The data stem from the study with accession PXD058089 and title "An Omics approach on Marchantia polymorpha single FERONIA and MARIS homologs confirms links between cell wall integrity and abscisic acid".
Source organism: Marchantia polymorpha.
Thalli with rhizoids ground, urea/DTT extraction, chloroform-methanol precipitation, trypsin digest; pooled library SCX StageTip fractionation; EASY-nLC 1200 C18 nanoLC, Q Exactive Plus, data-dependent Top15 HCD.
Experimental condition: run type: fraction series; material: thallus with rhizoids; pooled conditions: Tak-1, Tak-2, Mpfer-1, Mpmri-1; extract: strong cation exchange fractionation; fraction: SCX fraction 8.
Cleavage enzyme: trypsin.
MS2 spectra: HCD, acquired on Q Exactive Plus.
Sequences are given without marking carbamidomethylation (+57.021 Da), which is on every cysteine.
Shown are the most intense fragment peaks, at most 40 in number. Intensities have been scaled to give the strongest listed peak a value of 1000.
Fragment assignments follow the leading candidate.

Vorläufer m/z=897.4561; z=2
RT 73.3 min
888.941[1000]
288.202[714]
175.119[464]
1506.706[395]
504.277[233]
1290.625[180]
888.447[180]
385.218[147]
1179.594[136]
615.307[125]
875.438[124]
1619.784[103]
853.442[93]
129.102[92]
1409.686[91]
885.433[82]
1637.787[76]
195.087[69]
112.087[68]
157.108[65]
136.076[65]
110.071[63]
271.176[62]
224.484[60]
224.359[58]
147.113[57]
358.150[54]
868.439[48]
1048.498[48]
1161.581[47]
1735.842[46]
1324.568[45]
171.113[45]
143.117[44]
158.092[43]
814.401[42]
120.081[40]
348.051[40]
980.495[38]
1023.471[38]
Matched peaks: p-NH3++ (888.941); y(2) (288.202); y(1) (175.119); b(13) (1506.706); y(4) (504.277); b(11) (1290.625); p-H2O++ (888.447); b(3) (385.218); y(10) (1179.594); b(5) (615.307); b(14) (1619.784); y(12) (1409.686); b(8) (885.433); y(14) (1637.787); R-NH3 immonium (112.087); y(1)-H2O (157.108); Y immonium (136.076); y(2)-NH3 (271.176); b(9) (1048.498); b(10) (1161.581); y(1)-NH3 (158.092); b(7) (814.401); y(8) (980.495)
Call: RVETEAQAYLESEIR
Chance of being right: 0.99
Mods: none
Chemical formula: C76H124N22O28
Calculated mass: 1792.8955 Da
Precursor error: +1.2 ppm
Share of listed intensity explained: 81%
Backbone bonds with an ion: 10 of 14
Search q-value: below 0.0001
Measured neutral mass: 1792.898 Da
Residues whose order the peaks leave open: V2-E3, T4-E5, A6-Q7, S12-E13